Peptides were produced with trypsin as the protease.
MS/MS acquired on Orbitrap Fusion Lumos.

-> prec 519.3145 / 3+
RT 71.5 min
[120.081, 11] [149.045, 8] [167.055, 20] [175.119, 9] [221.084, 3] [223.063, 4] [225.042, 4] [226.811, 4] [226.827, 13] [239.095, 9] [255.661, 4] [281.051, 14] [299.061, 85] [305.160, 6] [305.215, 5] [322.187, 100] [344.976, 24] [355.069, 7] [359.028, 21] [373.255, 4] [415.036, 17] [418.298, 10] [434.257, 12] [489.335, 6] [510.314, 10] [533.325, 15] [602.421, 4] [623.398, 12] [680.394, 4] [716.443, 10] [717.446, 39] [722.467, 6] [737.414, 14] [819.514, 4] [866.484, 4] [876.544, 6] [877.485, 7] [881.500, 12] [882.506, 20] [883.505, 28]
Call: (tmtpro)-EVFGPVLHVVR
Confidence: 99%
PTMs: a TMTpro tag on the N-terminus; Error: +0.6 ppm
Fragment assignments:
120.081	immonium F
175.119	y1
255.661	y4++
305.215	cleaved tag
373.255	y3
434.257	b1
510.314	y4
533.325	b2
623.398	y5
680.394	b3
722.467	y6
737.414	b4
819.514	y7
876.544	y8